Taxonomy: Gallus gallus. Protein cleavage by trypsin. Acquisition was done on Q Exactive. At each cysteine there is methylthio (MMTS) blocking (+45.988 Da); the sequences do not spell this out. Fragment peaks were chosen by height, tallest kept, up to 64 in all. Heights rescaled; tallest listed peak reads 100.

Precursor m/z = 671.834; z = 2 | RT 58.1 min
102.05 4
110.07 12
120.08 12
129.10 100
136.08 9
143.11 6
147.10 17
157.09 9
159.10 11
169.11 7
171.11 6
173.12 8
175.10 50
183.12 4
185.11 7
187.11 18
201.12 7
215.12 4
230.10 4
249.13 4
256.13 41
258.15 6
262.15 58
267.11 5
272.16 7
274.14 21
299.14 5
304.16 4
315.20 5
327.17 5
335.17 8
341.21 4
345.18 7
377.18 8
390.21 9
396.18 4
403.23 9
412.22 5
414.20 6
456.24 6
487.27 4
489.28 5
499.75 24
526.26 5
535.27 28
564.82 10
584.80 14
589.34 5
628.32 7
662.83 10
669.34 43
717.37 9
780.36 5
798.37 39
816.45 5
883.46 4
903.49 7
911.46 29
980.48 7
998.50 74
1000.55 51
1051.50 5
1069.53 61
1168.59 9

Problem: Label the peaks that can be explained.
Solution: 304.16 -> y2, 403.23 -> y3, 798.37 -> y6, 911.46 -> y7, 456.24 -> y7(2+), 998.50 -> y8, 499.75 -> y8(2+), 1069.53 -> y9, 535.27 -> y9(2+), 1168.59 -> y10, 584.80 -> y10(2+), 628.32 -> y11(2+), 274.14 -> b3, 345.18 -> b4, 780.36 -> y6-H2O, 980.48 -> y8-H2O, 526.26 -> y9-H2O(2+), 256.13 -> b3-H2O, 327.17 -> b4-H2O, 414.20 -> b5-H2O, 662.83 -> precursor-H2O(2+), 187.11 -> internal SV, 258.15 -> internal SVA, 267.11 -> internal EH, 102.05 -> E immonium, 110.07 -> H immonium

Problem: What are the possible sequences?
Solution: SSVASLEHEVER 0.99

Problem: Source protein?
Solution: Kinectin (KTN1, Q90631), residues 1186 to 1197.

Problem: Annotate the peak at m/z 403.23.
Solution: Identity of m/z 403.23: y3 - the last 3 residues (VER), charge 1+.

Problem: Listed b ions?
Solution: b3 and b4.